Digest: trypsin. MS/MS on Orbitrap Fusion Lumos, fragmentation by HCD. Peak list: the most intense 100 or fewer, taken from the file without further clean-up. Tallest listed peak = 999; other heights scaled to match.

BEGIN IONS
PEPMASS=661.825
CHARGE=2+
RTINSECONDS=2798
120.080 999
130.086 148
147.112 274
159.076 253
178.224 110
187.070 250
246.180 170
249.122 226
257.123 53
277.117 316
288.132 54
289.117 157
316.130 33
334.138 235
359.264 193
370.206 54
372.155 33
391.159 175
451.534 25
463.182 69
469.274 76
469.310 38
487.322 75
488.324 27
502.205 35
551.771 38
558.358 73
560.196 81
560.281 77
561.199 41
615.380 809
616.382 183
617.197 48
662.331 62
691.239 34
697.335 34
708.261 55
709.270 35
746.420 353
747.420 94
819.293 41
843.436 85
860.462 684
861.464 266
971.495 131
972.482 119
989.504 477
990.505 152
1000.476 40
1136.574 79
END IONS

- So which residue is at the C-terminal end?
  It is lysine (K).

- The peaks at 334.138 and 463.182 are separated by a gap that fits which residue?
  Gap 129.044: glutamate (E), residue mass 129.043.

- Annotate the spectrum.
  147.112 y1 +K, 246.180 y2 +V, 359.264 y3 +L, 487.322 y4 +Q, 558.358 y5 +A, 615.380 y6 +G, 746.420 y7 +M, 860.462 y8 +N, 989.504 y9 +E, 1136.574 y10 +F, 187.070 b2 +DA, 334.138 b3 +F, 463.182 b4 +E, 708.261 b6 +NM, 130.086 y1-NH3, 469.310 y4-H2O, 843.436 y8-NH3, 971.495 y9-H2O, 972.482 y9-NH3, 560.281 y10-NH3 2+, 316.130 b3-H2O, 560.196 b5-NH3, 691.239 b6-NH3, 819.293 b8-NH3, 159.076 a2, 249.122 internal FE-CO, 257.123 internal GAQ, 277.117 internal FE, 370.206 internal GAQL, 391.159 internal FEN, 120.080 immonium F, 488.324 y4 isotope, 561.199 b5-NH3 isotope, 616.382 y6 isotope, 709.270 b6 isotope, 747.420 y7 isotope, 861.464 y8 isotope, 990.505 y9 isotope

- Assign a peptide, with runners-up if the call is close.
  DAFENMGAQLVK
Certainty: 99%